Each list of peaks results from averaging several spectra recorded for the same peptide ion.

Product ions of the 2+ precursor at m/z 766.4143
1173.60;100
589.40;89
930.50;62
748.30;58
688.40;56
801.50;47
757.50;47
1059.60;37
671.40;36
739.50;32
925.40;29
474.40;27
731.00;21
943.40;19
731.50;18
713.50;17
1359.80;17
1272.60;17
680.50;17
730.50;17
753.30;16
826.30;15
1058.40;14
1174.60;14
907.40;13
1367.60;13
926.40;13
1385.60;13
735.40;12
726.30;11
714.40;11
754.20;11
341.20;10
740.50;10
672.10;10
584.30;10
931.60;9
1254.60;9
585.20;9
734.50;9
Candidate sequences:
1) ATSVNEELVDTLLK [99%]
Mods: none | Molecular formula: C66H114N16O25 | Calculated mass: 1530.8141 Da | Explained intensity: 71% | Bond coverage: 9 of 13 | Protein match: Signal recognition particle subunit SRP54 (srp54, P21565) | Protein positions: 20-33
Marked peaks: 474.40 (y4); 589.40 (y5); 688.40 (y6); 801.50 (y7); 930.50 (y8); 1059.60 (y9); 1173.60 (y10); 1359.80 (y12); 680.50 (y12(2+)); 943.40 (b9); 1058.40 (b10); 1385.60 (b13); 341.20 (b4-18); 584.30 (b6-18); 826.30 (b8-18); 925.40 (b9-18); 1367.60 (b13-18); 671.40 (y6-17 or y12-18(2+)); 1254.60 (b12-18 or y11-18); 1272.60 (y11 or b12); 757.50 (prec-18(2+)); 931.60 (y8 iso1); 1174.60 (y10 iso1)

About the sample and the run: The origin of the sample is Schizosaccharomyces pombe. The fragments were produced by CID. The fragment scans are low resolution (about ±0.5 m/z).